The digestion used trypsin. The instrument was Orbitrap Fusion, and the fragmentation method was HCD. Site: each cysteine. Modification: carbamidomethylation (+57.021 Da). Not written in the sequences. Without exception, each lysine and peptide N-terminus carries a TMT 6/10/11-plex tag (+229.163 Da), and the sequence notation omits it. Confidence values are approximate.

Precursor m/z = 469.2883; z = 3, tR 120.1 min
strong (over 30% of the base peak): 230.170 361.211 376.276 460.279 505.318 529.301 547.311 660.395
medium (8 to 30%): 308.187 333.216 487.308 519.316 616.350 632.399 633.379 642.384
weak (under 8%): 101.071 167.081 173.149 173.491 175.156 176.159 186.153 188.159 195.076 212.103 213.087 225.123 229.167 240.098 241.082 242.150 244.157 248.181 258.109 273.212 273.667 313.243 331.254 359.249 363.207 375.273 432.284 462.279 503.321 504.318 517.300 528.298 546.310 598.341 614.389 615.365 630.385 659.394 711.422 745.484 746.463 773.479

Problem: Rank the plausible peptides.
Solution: MVSLLQEK
Probability correct: 99%
Next best: none

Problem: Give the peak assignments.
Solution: 376.276: y1, 505.318: y2, 633.379: y3, 746.463: y4, 361.211: b1, 460.279: b2, 547.311: b3, 660.395: b4, 773.479: b5, 359.249: y1-NH3, 487.308: y2-H2O, 244.157: y2-H2O++, 615.365: y3-H2O, 616.350: y3-NH3, 308.187: y3-H2O++, 529.301: b3-H2O, 642.384: b4-H2O, 333.216: a1, 432.284: a2, 519.316: a3, 632.399: a4, 745.484: a5, 240.098: QE-H2O internal, 242.150: LQ internal, 258.109: QE internal, 101.071: imm Q, 230.170: whole tag

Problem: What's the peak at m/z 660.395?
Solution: Assignment for m/z 660.395: b4, i.e. the first 4 residues (MVSL), charge 1+.

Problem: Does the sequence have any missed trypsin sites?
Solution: None were missed.

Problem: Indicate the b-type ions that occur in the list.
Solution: b1, b2, b3, b4 and b5.

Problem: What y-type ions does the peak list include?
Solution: y1, y2, y3 and y4.